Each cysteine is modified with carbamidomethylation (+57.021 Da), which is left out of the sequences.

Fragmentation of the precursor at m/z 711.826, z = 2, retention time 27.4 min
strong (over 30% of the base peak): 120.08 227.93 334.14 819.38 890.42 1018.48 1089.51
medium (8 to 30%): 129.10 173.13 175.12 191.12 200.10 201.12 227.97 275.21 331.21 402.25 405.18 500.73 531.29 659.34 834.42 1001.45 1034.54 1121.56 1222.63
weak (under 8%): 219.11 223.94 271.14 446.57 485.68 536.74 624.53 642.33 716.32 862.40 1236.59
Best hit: ADFAQACQEAGVR [99%]
Chemical formula: C58H91N19O21S | Intensity explained: 75% | Bond coverage: 10 of 12 | Order not shown by the fragments: A1-D2, G11-V12
Peak assignments:
* 120.08 = imm. F
* 175.12 = y1
* 191.12 = int(FA-CO)
* 200.10 = int(AQ)
* 219.11 = int(FA)
* 271.14 = int(AQA)
* 331.21 = y3
* 334.14 = b3
* 402.25 = y4
* 405.18 = b4
* 500.73 = y9-H2O++
* 531.29 = y5
* 536.74 = y10-NH3++
* 642.33 = y6-NH3
* 659.34 = y6
* 819.38 = y7
* 890.42 = y8
* 1001.45 = y9-NH3
* 1018.48 = y9
* 1089.51 = y10
* 1236.59 = y11

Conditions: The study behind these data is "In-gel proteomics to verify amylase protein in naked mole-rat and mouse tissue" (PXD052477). The study covers Mus musculus and Heterocephalus glaber. Sample details: extract: in-gel tryptic digest. The proteins were cleaved with trypsin. The measurements used Orbitrap Exploris 480 as the mass spectrometer and HCD for fragmentation.